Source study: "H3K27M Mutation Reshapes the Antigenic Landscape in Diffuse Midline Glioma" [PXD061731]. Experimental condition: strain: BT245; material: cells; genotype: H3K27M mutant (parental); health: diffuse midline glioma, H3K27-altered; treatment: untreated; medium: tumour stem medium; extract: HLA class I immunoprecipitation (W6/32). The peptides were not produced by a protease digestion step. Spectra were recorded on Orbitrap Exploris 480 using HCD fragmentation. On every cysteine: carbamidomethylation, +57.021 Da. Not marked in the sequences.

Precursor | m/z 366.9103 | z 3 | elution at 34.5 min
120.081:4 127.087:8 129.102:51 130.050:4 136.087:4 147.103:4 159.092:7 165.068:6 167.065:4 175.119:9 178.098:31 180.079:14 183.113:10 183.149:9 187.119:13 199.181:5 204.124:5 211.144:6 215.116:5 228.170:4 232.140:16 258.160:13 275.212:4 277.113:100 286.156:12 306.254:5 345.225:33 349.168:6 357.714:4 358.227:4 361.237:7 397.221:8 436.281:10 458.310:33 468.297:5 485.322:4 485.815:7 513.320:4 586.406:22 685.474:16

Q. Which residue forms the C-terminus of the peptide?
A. It is arginine (R).

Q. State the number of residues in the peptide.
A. Residue count: 9.

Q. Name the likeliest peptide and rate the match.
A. KVWVKLIGR
Est. probability: 0.99
Other possibilities: n/a

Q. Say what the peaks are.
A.
- 159.092: W immonium
- 175.119: y1+
- 211.144: b2-NH3+
- 215.116: y2-NH3+
- 228.170: b2+
- 232.140: y2+
- 345.225: y3+
- 361.237: precursor-NH3+++
- 397.221: b3-NH3+
- 436.281: y7++
- 458.310: y4+
- 485.322: a4+
- 485.815: y8++
- 513.320: b4+
- 586.406: y5+
- 685.474: y6+